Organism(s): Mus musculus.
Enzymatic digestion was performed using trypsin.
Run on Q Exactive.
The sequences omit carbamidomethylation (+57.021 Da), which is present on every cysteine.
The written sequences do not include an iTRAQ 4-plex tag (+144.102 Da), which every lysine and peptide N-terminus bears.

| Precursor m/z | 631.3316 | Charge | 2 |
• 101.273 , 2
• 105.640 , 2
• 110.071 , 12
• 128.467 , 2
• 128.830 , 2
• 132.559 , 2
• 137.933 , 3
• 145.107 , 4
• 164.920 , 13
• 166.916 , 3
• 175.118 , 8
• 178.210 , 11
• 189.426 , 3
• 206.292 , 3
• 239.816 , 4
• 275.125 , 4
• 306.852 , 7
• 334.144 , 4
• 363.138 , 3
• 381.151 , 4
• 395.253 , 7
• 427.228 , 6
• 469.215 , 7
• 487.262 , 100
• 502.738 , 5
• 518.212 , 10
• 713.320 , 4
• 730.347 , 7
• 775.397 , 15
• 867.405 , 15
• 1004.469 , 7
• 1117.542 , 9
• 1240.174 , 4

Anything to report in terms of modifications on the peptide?
None.

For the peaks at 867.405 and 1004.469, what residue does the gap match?
The gap equals 137.064 and corresponds to histidine (H), which has a residue mass of 137.059.

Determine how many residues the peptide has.
Peptide length = 10 residues.

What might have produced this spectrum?
1) LHHQDPGGTR - 0.98

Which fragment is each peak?
| m/z | ion |
|---|---|
| 110.071 | immonium H |
| 175.118 | y1 |
| 275.125 | internal HH |
| 381.151 | internal HQD |
| 395.253 | b2 |
| 487.262 | y5 |
| 502.738 | y9²⁺ |
| 518.212 | internal HHQD |
| 713.320 | y7-NH3 |
| 730.347 | y7 |
| 775.397 | b5 |
| 867.405 | y8 |
| 1004.469 | y9 |